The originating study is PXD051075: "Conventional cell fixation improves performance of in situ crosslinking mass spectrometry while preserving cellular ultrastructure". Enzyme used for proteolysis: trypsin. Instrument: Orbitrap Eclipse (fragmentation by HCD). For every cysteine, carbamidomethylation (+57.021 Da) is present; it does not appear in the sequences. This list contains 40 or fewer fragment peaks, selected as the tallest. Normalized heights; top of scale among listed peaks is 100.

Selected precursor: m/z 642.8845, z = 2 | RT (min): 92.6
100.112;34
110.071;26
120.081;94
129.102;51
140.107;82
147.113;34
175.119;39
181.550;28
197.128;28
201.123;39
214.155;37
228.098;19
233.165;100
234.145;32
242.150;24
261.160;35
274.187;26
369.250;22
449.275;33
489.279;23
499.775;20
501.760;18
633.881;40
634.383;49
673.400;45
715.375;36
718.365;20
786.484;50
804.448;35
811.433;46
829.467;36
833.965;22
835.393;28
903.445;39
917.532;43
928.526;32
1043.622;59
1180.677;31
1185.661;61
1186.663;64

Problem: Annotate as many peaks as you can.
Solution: 175.119 y1, 274.187 y2, 489.279 y4, 673.400 y5, 786.484 y6, 1043.622 y9, 242.150 b2, 449.275 b8++, 214.155 a2, 633.881 p-H2O++, 634.383 p-H2O++ 13C

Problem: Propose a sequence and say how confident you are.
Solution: QLGSILK(prop)TNVR (90%)

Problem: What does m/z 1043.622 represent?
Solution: m/z 1043.622 is assigned as y9, that is, the last 9 residues (GSILKTNVR), charge 1+.

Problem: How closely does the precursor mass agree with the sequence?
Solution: From the calculated m/z, 642.8853, an error of -1.3 ppm follows.

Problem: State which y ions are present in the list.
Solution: y1, y2, y4, y5, y6 and y9.